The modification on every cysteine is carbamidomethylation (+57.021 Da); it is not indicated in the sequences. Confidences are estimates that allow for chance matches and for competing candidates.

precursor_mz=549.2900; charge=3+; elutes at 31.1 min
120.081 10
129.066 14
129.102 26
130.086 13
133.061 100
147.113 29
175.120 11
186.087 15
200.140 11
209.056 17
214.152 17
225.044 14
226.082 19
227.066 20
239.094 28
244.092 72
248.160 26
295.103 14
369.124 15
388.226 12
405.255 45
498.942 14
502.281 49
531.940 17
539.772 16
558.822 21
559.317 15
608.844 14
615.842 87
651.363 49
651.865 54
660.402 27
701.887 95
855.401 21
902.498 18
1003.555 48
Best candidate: DQTANLTNQGKNITK, 99%
Modified residues: none; Precursor error: +3.1 ppm; Matched intensity: 62%; Neutral mass: 1644.848 Da
Explained peaks:
129.10,y1-H2O
130.09,y1-NH3
147.11,y1
186.09,AN internal
226.08,b2-H2O
227.07,b2-NH3
244.09,b2
248.16,y2
502.28,y9(2+)
558.82,y10(2+)
615.84,y11(2+)
651.36,y12(2+)
651.87,y12(2+) M+1
660.40,y6
701.89,y13(2+)
902.50,y8
1003.56,y9

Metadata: The biological material was derived from Homo sapiens. Protein cleavage by trypsin. Ion dissociation was performed by HCD.